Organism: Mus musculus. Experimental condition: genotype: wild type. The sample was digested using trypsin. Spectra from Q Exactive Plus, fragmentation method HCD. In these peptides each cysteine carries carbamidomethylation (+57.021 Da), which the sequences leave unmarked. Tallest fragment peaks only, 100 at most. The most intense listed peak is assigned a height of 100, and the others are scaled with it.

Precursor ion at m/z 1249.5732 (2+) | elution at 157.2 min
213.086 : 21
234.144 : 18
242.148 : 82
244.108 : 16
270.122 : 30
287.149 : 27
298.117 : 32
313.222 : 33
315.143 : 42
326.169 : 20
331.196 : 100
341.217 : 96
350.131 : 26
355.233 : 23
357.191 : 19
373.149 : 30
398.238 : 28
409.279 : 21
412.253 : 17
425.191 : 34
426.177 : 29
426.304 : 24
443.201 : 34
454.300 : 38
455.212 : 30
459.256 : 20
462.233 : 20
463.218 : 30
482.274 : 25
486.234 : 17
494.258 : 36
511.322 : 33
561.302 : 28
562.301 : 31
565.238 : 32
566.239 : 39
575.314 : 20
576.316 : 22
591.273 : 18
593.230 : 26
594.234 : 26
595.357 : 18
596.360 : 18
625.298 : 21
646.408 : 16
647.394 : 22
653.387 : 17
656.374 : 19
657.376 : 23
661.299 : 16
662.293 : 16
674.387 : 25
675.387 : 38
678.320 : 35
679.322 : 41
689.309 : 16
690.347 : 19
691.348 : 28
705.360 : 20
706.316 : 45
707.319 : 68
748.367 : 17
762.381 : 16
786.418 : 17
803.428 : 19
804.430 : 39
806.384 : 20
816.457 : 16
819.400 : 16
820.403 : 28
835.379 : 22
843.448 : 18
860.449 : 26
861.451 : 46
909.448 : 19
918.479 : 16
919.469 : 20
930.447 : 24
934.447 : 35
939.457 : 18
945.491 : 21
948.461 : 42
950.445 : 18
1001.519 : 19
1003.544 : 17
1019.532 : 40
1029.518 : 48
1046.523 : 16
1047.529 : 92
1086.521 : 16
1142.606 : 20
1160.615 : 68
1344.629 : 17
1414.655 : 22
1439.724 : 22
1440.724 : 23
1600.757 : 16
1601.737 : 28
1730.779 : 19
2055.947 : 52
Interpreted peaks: {"y(2)": 234.144, "y(3)": 331.196, "y(4)": 494.258, "y(5)": 625.298, "y(9)": 939.457, "y(10)": 1086.521, "y(14)": 1601.737, "y(15)": 1730.779, "y(18)": 2055.947, "b(2)": 315.143, "b(3)": 443.201, "b(2)-NH3": 298.117, "b(3)-H2O": 425.191, "b(3)-NH3": 426.177, "a(2)": 287.149}
Best hit: QWQPDIEWAEQ(deam)FSGAVMYPSK
Conf.: 85%
Molecular formula: C115H160N26O35S
Calculated mass: 2497.1260 Da
Explained intensity: 18%
Protein: NADH dehydrogenase [ubiquinone] iron-sulfur protein 2, mitochondrial (Ndufs2, Q91WD5)
Position in protein: 36-56
Protein's organism: Mus musculus
Neutral mass: 2497.132 Da
Order not fixed by the main ion series: Q1-W2, P4-I6, W8-Q11, S13-V16, S20-K21